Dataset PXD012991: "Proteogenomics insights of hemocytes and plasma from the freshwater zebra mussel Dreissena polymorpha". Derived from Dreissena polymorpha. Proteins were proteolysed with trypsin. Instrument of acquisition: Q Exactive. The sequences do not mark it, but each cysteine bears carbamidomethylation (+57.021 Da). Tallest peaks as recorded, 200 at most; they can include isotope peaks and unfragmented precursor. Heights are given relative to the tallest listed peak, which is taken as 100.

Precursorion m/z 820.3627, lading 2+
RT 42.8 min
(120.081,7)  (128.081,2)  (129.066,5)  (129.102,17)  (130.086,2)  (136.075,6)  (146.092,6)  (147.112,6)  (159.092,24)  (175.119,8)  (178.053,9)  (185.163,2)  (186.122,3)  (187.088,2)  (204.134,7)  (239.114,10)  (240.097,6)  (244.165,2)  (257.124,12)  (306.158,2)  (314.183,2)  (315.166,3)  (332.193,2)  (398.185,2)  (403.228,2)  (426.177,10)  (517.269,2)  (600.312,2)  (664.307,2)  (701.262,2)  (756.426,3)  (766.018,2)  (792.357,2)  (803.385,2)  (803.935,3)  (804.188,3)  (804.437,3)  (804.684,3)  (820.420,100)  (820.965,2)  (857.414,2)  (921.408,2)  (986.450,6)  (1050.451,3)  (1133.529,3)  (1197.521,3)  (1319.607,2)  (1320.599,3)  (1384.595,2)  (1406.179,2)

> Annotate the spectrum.
imm F: 120.08
y1-H2O: 129.10
y1-NH3: 130.09
y1: 147.11
imm W: 159.09
y2-H2O: 186.12
y2: 204.13
b2-H2O: 239.11
b2-NH3: 240.10
b2: 257.12
y3-H2O: 314.18
y3-NH3: 315.17
y3: 332.19
y4: 403.23
b3-NH3: 426.18
y5: 517.27
y6-CH4SO: 600.31
y6: 664.31
y7: 792.36
y8-CH4SO: 857.41
y8: 921.41
y9-CH4SO: 986.45
y9: 1050.45
y10: 1197.52
y11-CH4SO: 1319.61

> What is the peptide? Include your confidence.
QQWFEEQM[Oxidation]NAQGK (prob. 99%)